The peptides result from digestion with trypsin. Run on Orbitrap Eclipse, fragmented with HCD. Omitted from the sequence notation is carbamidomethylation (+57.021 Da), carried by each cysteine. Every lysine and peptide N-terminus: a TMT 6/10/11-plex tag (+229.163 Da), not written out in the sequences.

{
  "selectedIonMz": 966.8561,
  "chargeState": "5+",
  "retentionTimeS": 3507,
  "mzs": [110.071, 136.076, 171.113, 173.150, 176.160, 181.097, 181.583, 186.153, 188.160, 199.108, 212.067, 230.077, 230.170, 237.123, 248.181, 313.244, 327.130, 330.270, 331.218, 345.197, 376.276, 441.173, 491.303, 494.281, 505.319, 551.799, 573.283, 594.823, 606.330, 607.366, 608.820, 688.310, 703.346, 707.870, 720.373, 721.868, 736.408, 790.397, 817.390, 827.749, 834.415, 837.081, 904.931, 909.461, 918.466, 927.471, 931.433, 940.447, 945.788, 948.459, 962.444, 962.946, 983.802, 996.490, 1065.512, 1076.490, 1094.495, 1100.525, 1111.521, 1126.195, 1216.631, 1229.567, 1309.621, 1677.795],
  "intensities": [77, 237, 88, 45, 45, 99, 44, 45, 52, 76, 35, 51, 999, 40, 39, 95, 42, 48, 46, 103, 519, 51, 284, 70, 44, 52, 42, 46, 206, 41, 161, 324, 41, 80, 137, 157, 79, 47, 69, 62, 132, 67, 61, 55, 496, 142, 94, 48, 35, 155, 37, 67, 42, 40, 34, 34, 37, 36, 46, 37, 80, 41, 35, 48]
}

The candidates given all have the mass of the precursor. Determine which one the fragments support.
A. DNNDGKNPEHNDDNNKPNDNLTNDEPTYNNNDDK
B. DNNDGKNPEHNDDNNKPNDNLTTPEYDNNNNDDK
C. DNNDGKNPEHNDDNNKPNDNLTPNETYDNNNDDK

A fits best.

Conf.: 0.99
Peak identities: 230.170 is cleaved tag, 376.276 is y1+, 688.310 is b4+, 491.303 is y2+, 136.076 is immonium Y, 606.330 is y3+, 608.820 is b7++, 721.868 is b9++, 948.459 is y6+, 720.373 is y4+, 834.415 is y5+, 345.197 is b1+, 181.097 is int PT-H2O, 931.433 is y6-NH3+, 171.113 is int PT-CO, 1216.631 is b7+, 110.071 is immonium H, 199.108 is int PT, 817.390 is y5-NH3+, 837.081 is b16+++, 962.946 is b13++ M+1, 904.931 is b12++, 551.799 is b6++, 441.173 is int PNDN, 230.077 is int ND, 790.397 is b10++, 1111.521 is y7+, 327.130 is int PND, 983.802 is b20+++, 573.283 is b3+, 703.346 is y4-NH3+, 1094.495 is y7-NH3+, 962.444 is b13++, 945.788 is b19+++, 1309.621 is y9+, 1076.490 is b15++